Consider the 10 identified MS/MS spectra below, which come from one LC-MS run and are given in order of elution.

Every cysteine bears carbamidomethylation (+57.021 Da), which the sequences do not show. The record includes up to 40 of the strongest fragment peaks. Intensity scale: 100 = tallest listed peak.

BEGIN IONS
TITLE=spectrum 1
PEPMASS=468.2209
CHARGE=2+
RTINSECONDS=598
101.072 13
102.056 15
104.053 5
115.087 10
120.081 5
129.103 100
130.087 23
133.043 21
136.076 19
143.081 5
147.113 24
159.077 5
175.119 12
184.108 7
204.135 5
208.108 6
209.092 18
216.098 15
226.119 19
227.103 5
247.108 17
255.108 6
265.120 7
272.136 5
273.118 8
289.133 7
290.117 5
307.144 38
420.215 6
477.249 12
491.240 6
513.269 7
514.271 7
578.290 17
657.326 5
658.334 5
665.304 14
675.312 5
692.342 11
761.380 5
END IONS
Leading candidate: AAQSSAMNR
How sure: high
Other contenders: none
Fragment matches: imm Q 101.072, imm M 104.053, a2 115.087, b2 143.081, y1 175.119, y2-17 272.136, y4 491.240, y6 665.304

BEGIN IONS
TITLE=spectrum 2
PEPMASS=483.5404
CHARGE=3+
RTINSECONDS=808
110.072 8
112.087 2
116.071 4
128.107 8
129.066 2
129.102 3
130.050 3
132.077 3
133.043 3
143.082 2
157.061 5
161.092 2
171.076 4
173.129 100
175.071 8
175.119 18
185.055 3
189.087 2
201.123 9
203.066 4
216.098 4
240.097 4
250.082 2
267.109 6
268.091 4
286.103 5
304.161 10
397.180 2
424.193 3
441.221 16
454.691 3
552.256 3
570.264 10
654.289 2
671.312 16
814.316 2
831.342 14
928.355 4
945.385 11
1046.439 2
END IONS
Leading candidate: SLDSTNCTEHER
How sure: very high
Other contenders: none
Fragment matches: imm H 110.072, imm R-17 112.087, imm C(cam) 133.043, internal ST-28 161.092, internal ST-18 171.076, a2 173.129, internal DS-28 175.071, y1 175.119, internal DS-18 185.055, internal ST 189.087, b2 201.123, internal DS 203.066, internal TN 216.098, internal EH 267.109, y2 304.161, y3-17 424.193, y3 441.221, y4-18 552.256, y4 570.264, y5-17 654.289, y5 671.312, y6-17 814.316, y6 831.342, y7-17 928.355, y7 945.385, y8 1046.439

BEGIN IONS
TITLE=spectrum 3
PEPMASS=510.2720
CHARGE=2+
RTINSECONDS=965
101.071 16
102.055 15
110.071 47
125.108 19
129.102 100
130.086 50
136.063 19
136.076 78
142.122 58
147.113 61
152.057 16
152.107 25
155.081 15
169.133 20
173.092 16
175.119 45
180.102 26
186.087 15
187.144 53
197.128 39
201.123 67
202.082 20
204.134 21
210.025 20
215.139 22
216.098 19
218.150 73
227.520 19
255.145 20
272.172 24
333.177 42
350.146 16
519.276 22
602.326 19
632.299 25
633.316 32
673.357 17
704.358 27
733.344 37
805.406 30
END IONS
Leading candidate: LTTANSVDAK
How sure: very high
Other contenders: none
Fragment matches: y1-18 129.102, y1-17 130.086, y1 147.113, a2 187.144, b2-18 197.128, y2-17 201.123, b2 215.139, y2 218.150, y3 333.177, y5 519.276, y6 633.316, y7 704.358, y8 805.406

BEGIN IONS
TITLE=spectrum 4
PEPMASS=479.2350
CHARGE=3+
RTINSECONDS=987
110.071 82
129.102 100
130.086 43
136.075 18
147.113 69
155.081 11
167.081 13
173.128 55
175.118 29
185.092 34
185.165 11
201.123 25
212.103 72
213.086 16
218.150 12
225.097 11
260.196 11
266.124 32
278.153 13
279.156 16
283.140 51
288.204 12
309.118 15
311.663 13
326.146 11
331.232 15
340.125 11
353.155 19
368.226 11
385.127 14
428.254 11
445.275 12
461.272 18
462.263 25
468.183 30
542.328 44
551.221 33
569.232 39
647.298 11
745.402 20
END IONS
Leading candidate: AGHSDTPNNPNALK
How sure: very high
Other contenders: none
Fragment matches: imm H 110.071, y1-18 129.102, y1-17 130.086, y1 147.113, internal PN 212.103, internal HS 225.097, y2 260.196, b3 266.124, internal PNA 283.140, internal PNN 326.146, y3 331.232, internal HSD 340.125, b4 353.155, y4-17 428.254, y4 445.275, b5 468.183, y5 542.328, b6-18 551.221, b6 569.232

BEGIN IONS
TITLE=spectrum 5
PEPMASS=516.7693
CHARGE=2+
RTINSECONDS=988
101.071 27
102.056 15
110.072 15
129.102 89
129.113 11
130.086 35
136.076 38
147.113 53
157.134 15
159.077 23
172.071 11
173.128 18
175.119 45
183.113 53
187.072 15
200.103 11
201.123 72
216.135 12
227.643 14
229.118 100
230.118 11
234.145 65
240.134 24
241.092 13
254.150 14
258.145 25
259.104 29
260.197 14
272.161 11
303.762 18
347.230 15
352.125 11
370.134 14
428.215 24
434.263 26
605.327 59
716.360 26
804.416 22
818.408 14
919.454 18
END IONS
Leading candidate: LDAQGNSISK
How sure: very high
Other contenders: none
Fragment matches: imm Q 101.071, y1-18 129.102, y1-17 130.086, y1 147.113, internal DA-28 159.077, internal GN 172.071, internal DA 187.072, internal AQ 200.103, a2 201.123, y2-18 216.135, b2 229.118, y2 234.145, internal GNS-18 241.092, internal GNS 259.104, a3 272.161, y3 347.230, b4 428.215, y4 434.263, y6 605.327, y7-17 716.360, y8 804.416, y9 919.454

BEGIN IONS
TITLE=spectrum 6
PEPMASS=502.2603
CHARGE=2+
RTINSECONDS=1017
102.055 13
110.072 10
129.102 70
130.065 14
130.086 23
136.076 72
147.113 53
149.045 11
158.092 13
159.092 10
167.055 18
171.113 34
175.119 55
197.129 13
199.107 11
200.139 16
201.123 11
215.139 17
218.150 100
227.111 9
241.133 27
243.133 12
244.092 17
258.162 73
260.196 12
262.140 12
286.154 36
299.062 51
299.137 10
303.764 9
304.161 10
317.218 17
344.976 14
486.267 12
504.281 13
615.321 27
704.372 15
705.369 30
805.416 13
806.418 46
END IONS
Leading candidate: TPTGSSLANR
How sure: high
Other contenders: none
Fragment matches: y1-17 158.092, a2 171.113, y1 175.119, b2 199.107, y7 704.372, y8 805.416

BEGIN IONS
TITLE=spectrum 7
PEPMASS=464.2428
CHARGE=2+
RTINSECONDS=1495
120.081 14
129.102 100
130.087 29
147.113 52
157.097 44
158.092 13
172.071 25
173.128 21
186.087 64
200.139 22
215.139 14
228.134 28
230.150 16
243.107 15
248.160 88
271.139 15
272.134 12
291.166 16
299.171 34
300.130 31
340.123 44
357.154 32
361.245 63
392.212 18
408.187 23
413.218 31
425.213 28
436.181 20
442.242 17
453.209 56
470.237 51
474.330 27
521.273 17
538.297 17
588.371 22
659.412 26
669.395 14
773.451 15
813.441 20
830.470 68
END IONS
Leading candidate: LSSTFTSGK
How sure: high
Other contenders: none
Fragment matches: imm F 120.081, y1-18 129.102, y1-17 130.087, y1 147.113, a2 173.128, y3 291.166, y4 392.212, y5-18 521.273

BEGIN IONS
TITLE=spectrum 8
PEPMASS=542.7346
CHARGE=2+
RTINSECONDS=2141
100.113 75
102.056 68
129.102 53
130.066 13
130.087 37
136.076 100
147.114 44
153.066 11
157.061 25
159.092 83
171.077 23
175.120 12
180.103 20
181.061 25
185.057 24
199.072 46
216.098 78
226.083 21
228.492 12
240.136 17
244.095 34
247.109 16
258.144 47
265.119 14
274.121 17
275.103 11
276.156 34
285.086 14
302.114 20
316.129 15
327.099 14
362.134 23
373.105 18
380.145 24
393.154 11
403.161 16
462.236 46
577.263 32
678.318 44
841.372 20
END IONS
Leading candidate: NEYTDWEK
How sure: very high
Other contenders: none
Fragment matches: imm E 102.056, y1-18 129.102, y1-17 130.087, imm Y 136.076, y1 147.114, imm W 159.092, a2 216.098, b2-18 226.083, b2 244.095, internal YT-18 247.109, y2-18 258.144, internal YT 265.119, internal DW-28 274.121, y2 276.156, internal DW 302.114, internal WE 316.129, internal YTD-18 362.134, internal YTD 380.145, internal TDW 403.161, y3 462.236, y4 577.263, y5 678.318, y6 841.372

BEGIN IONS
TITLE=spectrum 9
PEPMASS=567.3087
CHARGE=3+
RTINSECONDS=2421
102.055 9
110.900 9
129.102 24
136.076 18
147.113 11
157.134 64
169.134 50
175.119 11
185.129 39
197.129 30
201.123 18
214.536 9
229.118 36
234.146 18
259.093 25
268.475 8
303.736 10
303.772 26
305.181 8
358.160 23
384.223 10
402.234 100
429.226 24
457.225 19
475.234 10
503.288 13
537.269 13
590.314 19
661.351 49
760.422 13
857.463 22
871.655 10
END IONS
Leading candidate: AIVEEISTPVASTPASK
How sure: very high
Other contenders: none
Fragment matches: imm E 102.055, y1-18 129.102, y1 147.113, a2 157.134, internal PV-28 169.134, b2 185.129, internal PV 197.129, internal IS 201.123, internal VE 229.118, y2 234.146, internal EE 259.093, y3 305.181, internal VEE 358.160, y4-18 384.223, y4 402.234, y5 503.288, y6 590.314, y7 661.351, y8 760.422, y9 857.463

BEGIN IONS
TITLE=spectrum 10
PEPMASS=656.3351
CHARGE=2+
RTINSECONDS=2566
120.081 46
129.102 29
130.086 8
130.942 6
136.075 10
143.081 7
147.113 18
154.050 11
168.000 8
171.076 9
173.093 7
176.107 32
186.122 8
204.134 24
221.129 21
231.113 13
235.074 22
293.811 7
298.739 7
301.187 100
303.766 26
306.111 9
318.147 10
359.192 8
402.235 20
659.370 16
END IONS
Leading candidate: FTSM(ox)AVSGLTPGK
How sure: high
Other contenders: none
Fragment matches: imm F 120.081, y1-18 129.102, y1-17 130.086, y1 147.113, y2-18 186.122, y2 204.134, a2 221.129, b2-18 231.113, internal SM(ox) 235.074, y3 301.187, internal SM(ox)A 306.111, b3-18 318.147, internal SGLT 359.192, y4 402.235, y7 659.370

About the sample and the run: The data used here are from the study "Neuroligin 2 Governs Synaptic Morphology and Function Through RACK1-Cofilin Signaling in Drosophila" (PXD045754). The sample originates from Drosophila melanogaster. The study asks how Drosophila Neuroligin 2 (DNlg2) controls F-actin assembly at the neuromuscular junction. Mass spectrometry was used to find DNlg2-interacting proteins. One experiment used GFP-Trap pull-down of EGFP-tagged DNlg2 against a GFP-only control. The other used GST pull-downs of the extracellular and intracellular DNlg2 fragments incubated with adult fly head lysate. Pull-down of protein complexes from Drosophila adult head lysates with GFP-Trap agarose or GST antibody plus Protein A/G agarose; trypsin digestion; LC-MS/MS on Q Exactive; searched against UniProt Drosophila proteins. Sample conditions: extract: affinity pull-down. The proteins had been digested by trypsin. Data were collected with HCD fragmentation on Q Exactive.